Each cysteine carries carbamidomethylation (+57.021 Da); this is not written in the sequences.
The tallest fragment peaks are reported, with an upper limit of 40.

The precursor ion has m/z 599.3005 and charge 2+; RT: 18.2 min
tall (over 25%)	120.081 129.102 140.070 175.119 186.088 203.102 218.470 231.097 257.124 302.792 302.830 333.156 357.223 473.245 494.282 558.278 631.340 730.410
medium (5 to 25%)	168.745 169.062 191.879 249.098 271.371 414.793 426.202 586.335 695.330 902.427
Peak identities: 175.12 y1; 558.28 y4; 695.33 y5; 186.09 b2; 257.12 b3; 357.22 y3-CH4SO; 494.28 y4-CH4SO; 631.34 y5-CH4SO; 730.41 y6-CH4SO; 169.06 b2-NH3; 333.16 internal-NAF; 120.08 imm(F)
Suggested sequence: ANAFVHHM[Oxidation]VR - 0.99
PTMs: oxidation on M8 | Monoisotopic mass: 1196.5873 Da | Share of listed intensity explained: 56% | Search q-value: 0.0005 | From protein: tRNA pseudouridine synthase A (truA, B4EZF7) | Protein positions: 204-213 | Precursor neutral mass: 1196.586 Da | Stretches of unproven order: A1-N2, F4-V5, H7-V9

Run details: The study covers Candida albicans and Proteus mirabilis HI4320. Recorded for this sample: strain: HI4320; medium: KBM cell culture medium; treatment: none (unconditioned medium); time: 5 h. The protein sample was treated with trypsin for digestion. MS instrument: Q Exactive HF.